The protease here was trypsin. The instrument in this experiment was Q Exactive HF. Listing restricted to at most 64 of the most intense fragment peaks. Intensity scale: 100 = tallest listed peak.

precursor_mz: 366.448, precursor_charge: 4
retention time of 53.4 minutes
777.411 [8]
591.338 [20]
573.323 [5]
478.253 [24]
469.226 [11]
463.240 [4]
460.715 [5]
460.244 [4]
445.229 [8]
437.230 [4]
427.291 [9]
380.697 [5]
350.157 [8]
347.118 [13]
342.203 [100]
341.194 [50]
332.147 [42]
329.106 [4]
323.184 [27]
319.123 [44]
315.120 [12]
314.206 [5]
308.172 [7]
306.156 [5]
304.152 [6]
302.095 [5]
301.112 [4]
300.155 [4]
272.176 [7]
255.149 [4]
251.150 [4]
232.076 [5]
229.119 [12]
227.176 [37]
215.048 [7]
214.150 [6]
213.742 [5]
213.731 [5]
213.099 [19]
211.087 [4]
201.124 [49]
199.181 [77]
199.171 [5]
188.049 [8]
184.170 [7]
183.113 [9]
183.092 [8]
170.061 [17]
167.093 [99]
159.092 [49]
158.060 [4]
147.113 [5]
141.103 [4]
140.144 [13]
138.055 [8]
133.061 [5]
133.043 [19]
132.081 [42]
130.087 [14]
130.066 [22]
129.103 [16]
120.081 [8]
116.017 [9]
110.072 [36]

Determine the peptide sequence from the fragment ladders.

Converting the precursor at m/z 366.448 (4+) to neutral mass gives 1461.763 Da.

The y series goes from the C-terminus, and its starting value is water plus a proton (19.018):
y1 147.113: +128.095 = K
y2 341.194: +194.081 = H(+57.02)
y3 478.253: +137.059 = H
y4 591.338: +113.085 = L/I
y5 777.411: +186.073 = W
What is left from the last y ion to MH+: 685.36 = an unread stretch

b series (read from the N-terminus; start 1.007, a proton):
b2 227.176: +226.169 = a gap consistent with L/I + L/I
b3 342.203: +115.027 = D

Across the two ladders, b 342.203 to the complement of y 777.411: 344.16 = an unread stretch

Reading, N- to C-terminus: <226.169>D<344.16>WLHH[Carbamidomethyl]K (unresolved stretches are given as masses). L is written for L/I.

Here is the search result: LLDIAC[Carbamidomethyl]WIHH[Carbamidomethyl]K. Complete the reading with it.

The gap of 226.169 is LL, calculated 226.168.
The gap of 344.16 is IAC[Carbamidomethyl], calculated 344.152.
Whole peptide: calculated 1461.755 Da, measured 1461.763.

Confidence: fairly high, 90%
Assignments: immonium H = 110.072 | y1-H2O = 129.103 | y1-NH3 = 130.087 | immonium C(cam) = 133.043 | y1 = 147.113 | immonium W = 159.092 | a2 = 199.181 | internal LD-CO = 201.124 | b2 = 227.176 | internal LD = 229.119 | internal AC[Carbamidomethyl] = 232.076 | internal IH = 251.150 | internal DIA = 300.155 | internal HH[Carbamidomethyl]-CO = 304.152 | a3 = 314.206 | internal C[Carbamidomethyl]W-CO = 319.123 | y2-H2O = 323.184 | internal HH[Carbamidomethyl] = 332.147 | y2 = 341.194 | b3 = 342.203 | internal C[Carbamidomethyl]W = 347.118 | y5-NH3^2+ = 380.697 | internal WIH = 437.230 | internal IHH[Carbamidomethyl] = 445.229 | y3-H2O = 460.244 | y6-NH3^2+ = 460.715 | y6^2+ = 469.226 | y3 = 478.253 | y4-H2O = 573.323 | y4 = 591.338 | y5 = 777.411